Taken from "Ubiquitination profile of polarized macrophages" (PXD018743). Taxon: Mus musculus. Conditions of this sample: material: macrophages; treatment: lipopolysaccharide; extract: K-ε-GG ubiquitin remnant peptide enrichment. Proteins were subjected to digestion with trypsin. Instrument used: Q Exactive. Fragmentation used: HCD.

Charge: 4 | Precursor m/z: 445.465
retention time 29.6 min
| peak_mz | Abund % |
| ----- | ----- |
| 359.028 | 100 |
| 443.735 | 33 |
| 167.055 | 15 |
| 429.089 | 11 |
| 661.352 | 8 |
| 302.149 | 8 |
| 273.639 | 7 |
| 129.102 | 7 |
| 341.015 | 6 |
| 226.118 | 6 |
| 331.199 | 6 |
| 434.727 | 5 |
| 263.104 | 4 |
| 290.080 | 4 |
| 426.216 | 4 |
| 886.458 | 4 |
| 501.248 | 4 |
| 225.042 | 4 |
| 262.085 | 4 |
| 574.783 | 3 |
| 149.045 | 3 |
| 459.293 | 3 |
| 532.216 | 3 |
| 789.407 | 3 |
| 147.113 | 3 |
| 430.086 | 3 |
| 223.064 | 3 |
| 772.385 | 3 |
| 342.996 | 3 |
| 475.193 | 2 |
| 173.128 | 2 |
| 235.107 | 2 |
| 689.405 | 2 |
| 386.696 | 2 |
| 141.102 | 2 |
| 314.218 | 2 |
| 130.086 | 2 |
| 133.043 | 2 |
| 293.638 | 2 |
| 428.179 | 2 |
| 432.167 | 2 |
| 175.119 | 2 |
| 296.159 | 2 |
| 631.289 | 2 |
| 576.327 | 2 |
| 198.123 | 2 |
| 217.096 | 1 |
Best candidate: C[+57.0215]EK[+114.0429]VFDPQSDKPSK
Match confidence: very strong
Close rivals: -
Formula: C75H119N21O27S | Calculated mass: 1777.8305 Da | Share of listed intensity explained: 34% | Bonds covered: 10 of 13 | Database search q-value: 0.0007 | Protein: Actin-related protein 2/3 complex subunit 3 (Arpc3, Q9JM76) | Residues: 145-158 | Protein's organism: Mus musculus | Termini: one end was not made by the enzyme
Explained peaks:
129.102  y1-H2O
130.086  y1-NH3
133.043  a1
147.113  y1
262.085  a2
290.080  b2
296.159  y8 3+
331.199  y3
386.696  y7-NH3 2+
428.179  int(DPQS)
434.727  y8-H2O 2+
443.735  y8 2+
459.293  y4
501.248  y9 2+
532.216  b3
574.783  y10 2+
631.289  b4
661.352  y6
772.385  y7-NH3
789.407  y7
886.458  y8